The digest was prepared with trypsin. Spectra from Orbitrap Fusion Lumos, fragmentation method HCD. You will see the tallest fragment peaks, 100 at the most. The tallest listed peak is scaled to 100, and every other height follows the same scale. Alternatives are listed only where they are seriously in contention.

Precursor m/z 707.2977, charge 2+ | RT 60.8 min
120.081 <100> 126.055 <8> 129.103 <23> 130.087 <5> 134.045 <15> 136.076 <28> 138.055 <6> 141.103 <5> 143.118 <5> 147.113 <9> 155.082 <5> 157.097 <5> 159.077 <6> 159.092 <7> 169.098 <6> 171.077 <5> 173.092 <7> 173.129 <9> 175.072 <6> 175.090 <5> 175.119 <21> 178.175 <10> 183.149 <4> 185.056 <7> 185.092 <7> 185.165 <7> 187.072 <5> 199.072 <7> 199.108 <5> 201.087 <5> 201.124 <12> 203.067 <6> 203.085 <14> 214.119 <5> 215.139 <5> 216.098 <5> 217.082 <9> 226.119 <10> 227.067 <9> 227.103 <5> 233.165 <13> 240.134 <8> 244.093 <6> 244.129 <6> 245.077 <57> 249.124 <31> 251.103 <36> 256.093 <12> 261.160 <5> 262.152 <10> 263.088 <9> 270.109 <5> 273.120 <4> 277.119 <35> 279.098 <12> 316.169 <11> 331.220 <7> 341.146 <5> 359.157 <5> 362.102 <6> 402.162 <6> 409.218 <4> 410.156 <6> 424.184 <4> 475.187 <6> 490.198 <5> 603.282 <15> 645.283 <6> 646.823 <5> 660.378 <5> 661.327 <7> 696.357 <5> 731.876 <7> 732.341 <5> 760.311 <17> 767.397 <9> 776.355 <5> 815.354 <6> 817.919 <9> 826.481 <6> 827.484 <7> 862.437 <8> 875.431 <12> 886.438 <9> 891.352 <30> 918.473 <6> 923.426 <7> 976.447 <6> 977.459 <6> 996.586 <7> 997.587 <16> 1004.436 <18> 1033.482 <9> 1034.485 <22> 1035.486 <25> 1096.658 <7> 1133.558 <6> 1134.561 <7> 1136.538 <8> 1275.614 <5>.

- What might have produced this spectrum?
  DSAQKDDMIFED (prob. 99%)

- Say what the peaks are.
  134.045 y1; 263.088 y2; 410.156 y3; 203.067 b2; 402.162 b4; 645.283 b6; 760.311 b7; 891.352 b8; 1004.436 b9; 245.077 y2-H2O; 185.056 b2-H2O; 256.093 b3-H2O; 175.072 a2; 976.447 a9; 359.157 internal KDD; 362.102 internal DDM; 475.187 internal DDMI; 490.198 internal KDDM; 120.081 imm(F); 977.459 a9 13C

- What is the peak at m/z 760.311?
  The signal at m/z 760.311 corresponds to b7, namely the first 7 residues (DSAQKDD), charge 1+.